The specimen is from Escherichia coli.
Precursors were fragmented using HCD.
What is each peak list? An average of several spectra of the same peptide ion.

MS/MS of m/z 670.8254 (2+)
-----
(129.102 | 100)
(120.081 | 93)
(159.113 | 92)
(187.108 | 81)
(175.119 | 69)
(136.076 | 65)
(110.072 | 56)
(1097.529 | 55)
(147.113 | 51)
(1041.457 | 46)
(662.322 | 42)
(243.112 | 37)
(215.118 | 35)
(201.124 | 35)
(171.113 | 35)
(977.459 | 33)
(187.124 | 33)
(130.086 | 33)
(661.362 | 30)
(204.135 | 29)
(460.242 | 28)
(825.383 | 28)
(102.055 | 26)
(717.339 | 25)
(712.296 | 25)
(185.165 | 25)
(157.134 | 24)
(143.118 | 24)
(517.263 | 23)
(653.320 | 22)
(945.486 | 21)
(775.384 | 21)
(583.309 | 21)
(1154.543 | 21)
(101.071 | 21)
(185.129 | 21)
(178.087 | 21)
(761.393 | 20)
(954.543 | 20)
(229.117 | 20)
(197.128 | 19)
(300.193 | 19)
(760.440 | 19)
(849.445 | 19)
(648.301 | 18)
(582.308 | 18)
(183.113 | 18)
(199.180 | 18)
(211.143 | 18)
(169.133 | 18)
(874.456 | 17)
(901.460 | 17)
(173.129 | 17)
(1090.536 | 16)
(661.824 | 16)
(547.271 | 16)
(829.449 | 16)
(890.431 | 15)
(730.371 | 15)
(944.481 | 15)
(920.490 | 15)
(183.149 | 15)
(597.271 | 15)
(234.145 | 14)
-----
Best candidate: SVLSELDM(ox)M(ox)VGK, probability 0.99
Formula: C55H97N13O21S2
Backbone bonds with an ion: 7 of 11
From protein: Chromosome partition protein MukE (mukE, P22524)
Protein positions: 86-97
Residues the ladder does not order: S1-V2, S4-E5, M8-V10
Peak identities: imm E 102.055; y1-18 129.102; y1-17 130.086; y1 147.113; a2 159.113; b2 187.108; y2 204.135; b3 300.193; y5 597.271; y6-64 648.301; parent-18^2+ 661.824; y6 712.296; y7-64 761.393; y7 825.383; y8-64 890.431; y9-64 977.459; y9 1041.457; y10-64 1090.536; y10 1154.543